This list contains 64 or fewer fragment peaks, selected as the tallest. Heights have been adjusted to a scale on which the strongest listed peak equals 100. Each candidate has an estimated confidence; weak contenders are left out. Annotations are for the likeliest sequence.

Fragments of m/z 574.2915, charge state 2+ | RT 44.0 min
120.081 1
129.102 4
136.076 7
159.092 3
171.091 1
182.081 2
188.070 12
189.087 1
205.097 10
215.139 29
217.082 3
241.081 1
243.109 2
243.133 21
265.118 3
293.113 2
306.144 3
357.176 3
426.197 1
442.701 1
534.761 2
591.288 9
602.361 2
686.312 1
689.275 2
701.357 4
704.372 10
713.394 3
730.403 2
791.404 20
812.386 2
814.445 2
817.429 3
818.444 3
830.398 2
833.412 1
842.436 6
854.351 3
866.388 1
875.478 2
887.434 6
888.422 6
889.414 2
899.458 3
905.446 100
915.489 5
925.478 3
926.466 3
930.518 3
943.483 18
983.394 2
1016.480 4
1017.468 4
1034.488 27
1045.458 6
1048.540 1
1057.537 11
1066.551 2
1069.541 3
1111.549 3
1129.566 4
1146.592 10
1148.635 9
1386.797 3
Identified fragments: 205.097 y1 | 306.144 y2 | 591.288 y4 | 704.372 y5 | 791.404 y6 | 905.446 y7 | 1034.488 y8 | 243.133 b2 | 357.176 b3 | 713.394 b6 | 842.436 b7 | 943.483 b8 | 887.434 y7-H2O | 888.422 y7-NH3 | 1016.480 y8-H2O | 1017.468 y8-NH3 | 426.197 b4-H2O | 925.478 b8-H2O | 215.139 a2 | 814.445 a7 | 915.489 a8 | 159.092 imm(W)
Leading candidate: LENSLRETW
How sure: confident, 99%
Runners-up: none in contention
Elemental formula: C50H78N14O17 | Calculated monoisotopic mass: 1146.5669 Da | Share of listed intensity explained: 68% | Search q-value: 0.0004 | Source protein: Ribosomal biogenesis protein LAS1L (LAS1L, Q9Y4W2) | Residues: 189-197 | Organism: Homo sapiens

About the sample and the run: Sample source (organism): Homo sapiens. Experimental condition: strain: C8166; material: T cell line cells; treatment: uninfected; extract: HLA class I-bound peptides (W6/32 immunoprecipitation). The peptides were analyzed without enzymatic digestion. For these measurements the instrument was Orbitrap Fusion Lumos.